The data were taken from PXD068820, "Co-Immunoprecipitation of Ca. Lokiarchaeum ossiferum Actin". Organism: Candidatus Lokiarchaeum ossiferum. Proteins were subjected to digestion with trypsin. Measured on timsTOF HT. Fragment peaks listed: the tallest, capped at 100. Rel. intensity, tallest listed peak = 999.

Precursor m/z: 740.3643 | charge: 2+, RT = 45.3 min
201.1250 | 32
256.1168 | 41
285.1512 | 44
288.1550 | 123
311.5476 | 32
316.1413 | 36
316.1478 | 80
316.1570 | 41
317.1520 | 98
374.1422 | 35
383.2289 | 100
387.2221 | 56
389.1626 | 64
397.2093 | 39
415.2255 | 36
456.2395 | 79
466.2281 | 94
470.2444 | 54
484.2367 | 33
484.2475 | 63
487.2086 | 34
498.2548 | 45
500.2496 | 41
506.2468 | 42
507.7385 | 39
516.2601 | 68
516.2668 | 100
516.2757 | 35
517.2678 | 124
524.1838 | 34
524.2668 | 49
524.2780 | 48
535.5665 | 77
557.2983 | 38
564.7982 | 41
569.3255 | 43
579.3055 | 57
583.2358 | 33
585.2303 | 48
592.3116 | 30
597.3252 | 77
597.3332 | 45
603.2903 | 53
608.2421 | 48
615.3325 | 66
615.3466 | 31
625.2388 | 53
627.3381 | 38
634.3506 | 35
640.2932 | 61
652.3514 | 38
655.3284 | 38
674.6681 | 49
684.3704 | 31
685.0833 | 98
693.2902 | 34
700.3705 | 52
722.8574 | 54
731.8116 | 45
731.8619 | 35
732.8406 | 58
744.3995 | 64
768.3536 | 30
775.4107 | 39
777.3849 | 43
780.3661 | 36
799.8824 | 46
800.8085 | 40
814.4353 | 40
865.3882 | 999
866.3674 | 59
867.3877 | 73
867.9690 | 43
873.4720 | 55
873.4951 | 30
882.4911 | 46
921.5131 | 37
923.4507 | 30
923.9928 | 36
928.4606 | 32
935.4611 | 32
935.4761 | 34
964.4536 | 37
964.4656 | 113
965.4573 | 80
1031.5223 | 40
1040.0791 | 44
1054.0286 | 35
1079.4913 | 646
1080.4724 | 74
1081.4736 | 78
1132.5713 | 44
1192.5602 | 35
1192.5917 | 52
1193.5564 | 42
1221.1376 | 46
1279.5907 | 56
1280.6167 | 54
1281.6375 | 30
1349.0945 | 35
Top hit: SISIDVPEDTEFK
ID confidence: almost certain, 99%
Other contenders: -
Calculated mass: 1478.7141 Da | Bond coverage: 7 of 12 | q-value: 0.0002 | Source protein: Uncharacterized protein (NEF87_000185, A0ABY6HK56) | Species: Candidatus Lokiarchaeum | Order taken from the database: S1-I2, E8-D9, T10-K13
Ion assignments:
865.3882  y7
1079.4913  y9
288.1550  b3
964.4656  y8
383.2289  b4-H2O
516.2668  b5
316.1478  internal SID
597.3252  b6-H2O
615.3325  b6
1279.5907  y11
524.2668  y4
498.2548  b5-H2O
1193.5564  y10 M+1
731.8619  precursor-NH3++
1192.5602  y10
201.1250  b2
768.3536  y6